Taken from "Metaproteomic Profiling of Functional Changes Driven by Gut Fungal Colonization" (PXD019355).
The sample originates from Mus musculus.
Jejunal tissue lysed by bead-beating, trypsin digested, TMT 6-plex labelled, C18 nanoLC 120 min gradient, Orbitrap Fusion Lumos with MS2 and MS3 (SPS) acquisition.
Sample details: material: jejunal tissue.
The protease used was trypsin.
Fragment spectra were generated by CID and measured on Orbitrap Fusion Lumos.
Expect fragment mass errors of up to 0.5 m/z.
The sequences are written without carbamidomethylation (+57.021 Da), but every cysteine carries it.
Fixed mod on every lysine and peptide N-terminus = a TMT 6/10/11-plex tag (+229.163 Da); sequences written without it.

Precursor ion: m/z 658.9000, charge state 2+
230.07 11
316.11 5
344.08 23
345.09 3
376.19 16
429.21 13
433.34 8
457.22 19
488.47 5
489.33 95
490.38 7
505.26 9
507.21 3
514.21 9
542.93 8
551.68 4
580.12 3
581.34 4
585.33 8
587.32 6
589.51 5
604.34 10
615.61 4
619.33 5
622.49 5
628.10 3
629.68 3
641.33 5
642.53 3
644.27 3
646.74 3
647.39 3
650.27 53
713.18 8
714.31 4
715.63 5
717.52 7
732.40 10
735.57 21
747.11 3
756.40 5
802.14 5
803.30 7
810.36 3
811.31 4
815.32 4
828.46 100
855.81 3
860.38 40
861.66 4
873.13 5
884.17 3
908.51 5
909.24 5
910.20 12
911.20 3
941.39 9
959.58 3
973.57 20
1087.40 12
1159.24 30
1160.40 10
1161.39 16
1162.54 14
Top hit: NIGAQDLK [secure]
Modifications: only the fixed ones
Elemental formula: C52[13C]8H103N13[15N]2O17
Theoretical neutral mass: 1315.7865 Da
Explained intensity: 54%
Organism: Mus musculus
Termini: one end was not made by the enzyme
Peaks accounted for: 316.11: a1, 344.08: b1, 376.19: y1, 429.21: a2, 457.22: b2, 489.33: y2, 490.38: y2 isotope, 514.21: b3, 585.33: b4, 587.32: y3-NH3, 604.34: y3, 732.40: y4, 810.36: b6-H2O, 811.31: b6-NH3, 828.46: b6, 860.38: y6, 941.39: b7, 973.57: y7